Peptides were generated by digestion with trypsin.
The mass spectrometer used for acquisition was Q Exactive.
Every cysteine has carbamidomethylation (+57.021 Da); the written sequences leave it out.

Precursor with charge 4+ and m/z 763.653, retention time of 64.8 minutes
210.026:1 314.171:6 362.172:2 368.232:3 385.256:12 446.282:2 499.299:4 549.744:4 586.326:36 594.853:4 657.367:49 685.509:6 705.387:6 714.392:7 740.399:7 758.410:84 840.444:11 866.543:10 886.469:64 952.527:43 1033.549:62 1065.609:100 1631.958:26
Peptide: AELIQFHILPTYYSLTQFQTASNPLR
P(correct): 90%
Modified residues: none
Chemical formula: C142H215N35O40
Theoretical neutral mass: 3050.5866 Da
Explained intensity: 87%
Bonds covered: 10 of 25
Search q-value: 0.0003
Observed mass: 3050.583 Da
Matched peaks:
314.171  b3
362.172  int. PTY
368.232  y3-17
385.256  y3
499.299  y4
586.326  y5
657.367  y6
705.387  b12-17^2+
740.399  y7-18
758.410  y7
886.469  y8
952.527  b8
1033.549  y9
1065.609  b9